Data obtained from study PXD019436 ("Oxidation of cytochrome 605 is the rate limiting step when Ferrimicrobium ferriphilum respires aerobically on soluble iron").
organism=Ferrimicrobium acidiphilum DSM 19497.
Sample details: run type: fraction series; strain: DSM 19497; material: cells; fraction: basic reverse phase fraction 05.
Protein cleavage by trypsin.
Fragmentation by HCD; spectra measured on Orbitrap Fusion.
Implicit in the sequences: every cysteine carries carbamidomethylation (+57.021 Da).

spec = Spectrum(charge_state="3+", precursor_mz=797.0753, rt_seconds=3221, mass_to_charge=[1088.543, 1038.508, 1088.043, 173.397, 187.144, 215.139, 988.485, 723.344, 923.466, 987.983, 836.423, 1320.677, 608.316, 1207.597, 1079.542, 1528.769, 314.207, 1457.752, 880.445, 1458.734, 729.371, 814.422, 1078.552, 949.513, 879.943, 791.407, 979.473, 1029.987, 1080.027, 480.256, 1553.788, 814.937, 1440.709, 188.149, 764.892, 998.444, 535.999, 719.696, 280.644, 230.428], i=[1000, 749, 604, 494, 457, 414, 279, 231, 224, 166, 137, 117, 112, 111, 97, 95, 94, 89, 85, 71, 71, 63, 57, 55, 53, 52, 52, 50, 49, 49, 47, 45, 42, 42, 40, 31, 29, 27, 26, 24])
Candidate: TLVTESMVAHLEELIDQFSAR
P(correct): 99%
Modified residues: none | Chemical formula: C104H169N27O35S | Organism: Ferrimicrobium acidiphilum | Measured neutral mass: 2388.204 Da | Order not shown by the fragments: T1-L2, F18-R21
Peaks accounted for: y19^2+i at 1088.54 | y18^2 at 1038.51 | y19^2 at 1088.04 | a2 at 187.14 | b2 at 215.14 | y17^2+i at 988.49 | y6 at 723.34 | y16^2 at 923.47 | y17^2 at 987.98 | y7 at 836.42 | y11 at 1320.68 | y5 at 608.32 | y10 at 1207.60 | y13 at 1528.77 | b3 at 314.21 | y12 at 1457.75 | y15^2+i at 880.45 | y12^2 at 729.37 | y14^2 at 814.42 | y9 at 1078.55 | y8 at 949.51 | y15^2 at 879.94 | p-17^3 at 791.41 | y17-17^2 at 979.47 | y18-17^2 at 1029.99 | y4 at 480.26 | b14 at 1553.79 | b13 at 1440.71 | a2+i at 188.15 | y13^2 at 764.89